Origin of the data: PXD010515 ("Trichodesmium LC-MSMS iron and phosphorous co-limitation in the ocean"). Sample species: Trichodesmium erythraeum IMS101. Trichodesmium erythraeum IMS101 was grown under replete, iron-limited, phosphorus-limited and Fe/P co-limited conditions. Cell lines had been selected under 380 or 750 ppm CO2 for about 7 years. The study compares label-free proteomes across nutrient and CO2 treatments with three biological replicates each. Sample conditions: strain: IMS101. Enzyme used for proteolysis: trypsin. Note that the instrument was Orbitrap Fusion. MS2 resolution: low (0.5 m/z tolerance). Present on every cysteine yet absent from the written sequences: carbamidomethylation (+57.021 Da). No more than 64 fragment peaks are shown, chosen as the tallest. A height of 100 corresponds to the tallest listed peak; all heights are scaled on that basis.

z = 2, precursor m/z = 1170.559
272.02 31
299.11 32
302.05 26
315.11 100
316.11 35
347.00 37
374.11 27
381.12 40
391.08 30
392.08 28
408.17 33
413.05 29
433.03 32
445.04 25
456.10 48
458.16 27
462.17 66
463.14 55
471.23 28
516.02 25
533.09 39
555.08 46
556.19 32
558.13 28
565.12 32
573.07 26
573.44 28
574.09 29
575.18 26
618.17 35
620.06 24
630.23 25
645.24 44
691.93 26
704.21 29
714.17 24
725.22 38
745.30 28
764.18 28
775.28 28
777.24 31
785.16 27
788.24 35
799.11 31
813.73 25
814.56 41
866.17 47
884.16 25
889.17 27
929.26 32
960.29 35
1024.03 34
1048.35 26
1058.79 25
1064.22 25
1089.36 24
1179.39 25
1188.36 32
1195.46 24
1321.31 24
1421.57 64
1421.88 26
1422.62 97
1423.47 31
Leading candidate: GDMSQTEAVPEFSLASVEFPAK (prob. 90%)
Modifications: none; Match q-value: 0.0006; Protein's organism: Trichodesmium erythraeum; Neutral mass: 2339.103 Da
Peak labels:
315.11: y3 +PAK
462.17: y4 +F
777.24: y7 +SVE
1048.35: y10 +SLA
1195.46: y11 +F
1421.57: y13 +PE
391.08: b4
620.06: b6 +QT